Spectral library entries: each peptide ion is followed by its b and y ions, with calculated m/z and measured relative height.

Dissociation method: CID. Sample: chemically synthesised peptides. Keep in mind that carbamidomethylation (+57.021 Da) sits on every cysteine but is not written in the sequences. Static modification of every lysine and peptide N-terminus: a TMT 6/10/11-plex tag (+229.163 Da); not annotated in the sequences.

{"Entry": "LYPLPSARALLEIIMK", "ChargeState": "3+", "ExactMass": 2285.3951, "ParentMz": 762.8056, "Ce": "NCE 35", "peakList": [[343.254, 28, "b1"], [376.276, 13, "y1"], [506.318, 39, "b2"], [507.316, 31, "y2"], [564.342, 9, "b8++"], [599.861, 6, "b9++"], [603.370, 2, "b3"], [620.400, 28, "y3"], [656.403, 9, "b10++"], [658.420, 4, "y9++"], [693.939, 4, "y10++"], [712.945, 13, "b11++"], [716.454, 24, "b4"], [733.484, 30, "y4"], [777.466, 37, "b12++"], [785.981, 20, "y12++"], [834.008, 20, "b13++"], [842.523, 4, "y13++"], [862.527, 11, "y5"], [890.550, 100, "b14++"], [900.539, 2, "b6"], [956.071, 7, "b15++"], [971.576, 4, "b7"], [972.581, 48, "y15++"], [975.611, 7, "y6"], [1088.695, 6, "y7"], [1159.732, 7, "y8"], [1553.925, 2, "b12"]]}

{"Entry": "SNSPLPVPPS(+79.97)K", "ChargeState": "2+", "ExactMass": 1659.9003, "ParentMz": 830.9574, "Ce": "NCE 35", "peakList": [[317.202, 2, "b1"], [376.276, 21, "y1"], [431.245, 2, "b2"], [518.277, 8, "b3"], [523.796, 2, "y7++"], [543.274, 4, "y2"], [572.322, 3, "y8++"], [615.330, 2, "b4"], [640.327, 11, "y3"], [672.860, 3, "y10++"], [728.414, 28, "b5"], [737.380, 100, "y4"], [836.448, 2, "y5"], [924.535, 53, "b7"], [933.501, 6, "y6"], [1021.588, 2, "b8"], [1046.585, 6, "y7"], [1143.638, 4, "y8"], [1230.670, 7, "y9"], [1285.639, 4, "b10"]]}

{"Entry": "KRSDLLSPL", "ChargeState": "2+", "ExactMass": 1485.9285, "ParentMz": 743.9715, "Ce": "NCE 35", "peakList": [[229.155, 6, "y2"], [316.187, 3, "y3"], [429.271, 2, "y4"], [473.298, 100, "b4++"], [529.840, 10, "b5++"], [542.355, 2, "y5"], [586.382, 31, "b6++"], [587.428, 8, "b1"], [629.898, 61, "b7++"], [657.382, 5, "y6"], [678.424, 33, "b8++"], [900.515, 2, "y8"], [945.588, 8, "b4"], [1058.672, 3, "b5"], [1171.756, 6, "b6"], [1258.788, 9, "b7"]]}

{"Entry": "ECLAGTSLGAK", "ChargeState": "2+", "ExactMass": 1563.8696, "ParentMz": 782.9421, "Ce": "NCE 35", "peakList": [[359.213, 29, "b1"], [376.276, 35, "y1"], [447.313, 14, "y2"], [504.334, 67, "y3"], [519.243, 52, "b2"], [603.839, 32, "y10++"], [617.418, 32, "y4"], [632.328, 54, "b3"], [703.365, 77, "b4"], [704.450, 65, "y5"], [760.386, 41, "b5"], [805.498, 19, "y6"], [861.434, 43, "b6"], [862.520, 100, "y7"], [933.557, 79, "y8"], [948.466, 29, "b7"], [1046.641, 30, "y9"], [1061.550, 21, "b8"], [1118.571, 24, "b9"], [1189.608, 34, "b10"], [1206.671, 44, "y10"]]}